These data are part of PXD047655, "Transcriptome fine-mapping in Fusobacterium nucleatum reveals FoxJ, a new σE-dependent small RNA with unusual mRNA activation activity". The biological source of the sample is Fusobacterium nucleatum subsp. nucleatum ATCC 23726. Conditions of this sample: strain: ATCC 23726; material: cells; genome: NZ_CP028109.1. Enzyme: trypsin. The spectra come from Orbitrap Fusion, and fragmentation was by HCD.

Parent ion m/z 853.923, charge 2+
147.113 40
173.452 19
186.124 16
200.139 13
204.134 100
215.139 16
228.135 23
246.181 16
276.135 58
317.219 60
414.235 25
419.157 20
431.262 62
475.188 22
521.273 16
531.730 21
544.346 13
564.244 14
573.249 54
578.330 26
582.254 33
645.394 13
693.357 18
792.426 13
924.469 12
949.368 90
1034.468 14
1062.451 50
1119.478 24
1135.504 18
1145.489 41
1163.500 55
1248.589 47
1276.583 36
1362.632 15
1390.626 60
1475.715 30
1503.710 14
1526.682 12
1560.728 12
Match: C[Carbamidomethyl]TDRETGELTLNLGK (confidence 99%)
Mods: carbamidomethylation on C1
Formula: C69H119N21O27S
Matched intensity: 79%
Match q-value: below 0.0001
Taxon: Fusobacterium nucleatum
Precursor neutral mass: 1705.831 Da
Stretches of unproven order: C1-E8
Annotation: 147.113 (y1) | 186.124 (y2-18) | 200.139 (LN-28 internal) | 204.134 (y2) | 215.139 (LT internal) | 228.135 (LN internal) | 317.219 (y3) | 414.235 (y4-17) | 431.262 (y4) | 475.188 (b8^2) | 531.730 (b9^2) | 544.346 (y5) | 573.249 (b10-18^2) | 582.254 (b10^2) | 645.394 (y6) | 949.368 (b8) | 1062.451 (b9) | 1135.504 (a10) | 1145.489 (b10-18) | 1163.500 (b10) | 1248.589 (a11) | 1276.583 (b11) | 1362.632 (a12) | 1390.626 (b12) | 1475.715 (a13) | 1503.710 (b13) | 1560.728 (b14)